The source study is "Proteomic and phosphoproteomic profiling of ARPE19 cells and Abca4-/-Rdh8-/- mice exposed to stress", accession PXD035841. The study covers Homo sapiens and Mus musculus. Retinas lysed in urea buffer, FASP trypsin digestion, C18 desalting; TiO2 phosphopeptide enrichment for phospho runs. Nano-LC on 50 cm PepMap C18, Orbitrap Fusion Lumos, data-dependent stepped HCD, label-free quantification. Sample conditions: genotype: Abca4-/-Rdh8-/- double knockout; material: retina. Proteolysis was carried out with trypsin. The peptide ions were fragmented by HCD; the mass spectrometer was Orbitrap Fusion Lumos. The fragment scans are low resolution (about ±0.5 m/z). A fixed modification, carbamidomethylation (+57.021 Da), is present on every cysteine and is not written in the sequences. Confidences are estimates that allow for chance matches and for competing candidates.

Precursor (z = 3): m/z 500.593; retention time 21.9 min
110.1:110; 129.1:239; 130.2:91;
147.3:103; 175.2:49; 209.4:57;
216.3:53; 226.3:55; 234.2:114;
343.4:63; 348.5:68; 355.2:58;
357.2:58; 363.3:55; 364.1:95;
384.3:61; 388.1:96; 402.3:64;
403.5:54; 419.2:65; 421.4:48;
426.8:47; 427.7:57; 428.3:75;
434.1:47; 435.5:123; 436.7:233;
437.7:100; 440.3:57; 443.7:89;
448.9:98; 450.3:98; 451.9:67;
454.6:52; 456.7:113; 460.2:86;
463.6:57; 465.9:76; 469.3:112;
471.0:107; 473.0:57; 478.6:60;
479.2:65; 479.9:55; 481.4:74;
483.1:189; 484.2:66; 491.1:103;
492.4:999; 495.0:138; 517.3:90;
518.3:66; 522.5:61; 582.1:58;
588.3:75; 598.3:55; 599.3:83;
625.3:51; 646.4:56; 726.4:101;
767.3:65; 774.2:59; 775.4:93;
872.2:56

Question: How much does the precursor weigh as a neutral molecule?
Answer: 1498.757 Da [(m/z − 1.00728) × 3].

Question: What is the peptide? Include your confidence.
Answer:
#1 MKQEEEAHKLTR | highly likely, 95%

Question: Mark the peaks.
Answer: {"175.2": "y1", "363.3": "y6^2", "427.7": "y7^2", "646.4": "b5", "775.4": "b6", "388.1": "b3 or b6^2", "483.1": "b8-H2O^2 or y8-H2O^2", "492.4": "y8^2 or b8^2", "517.3": "y4 or b4", "110.1": "Imm-H"}

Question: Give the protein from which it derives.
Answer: Protein RD3 (RD3, Q7Z3Z2, Homo sapiens), residues 129 to 140 (shared; other genes: 1).

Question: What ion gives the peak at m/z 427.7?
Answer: m/z 427.7: y7^2, the last 7 residues (EAHKLTR), charge 2+.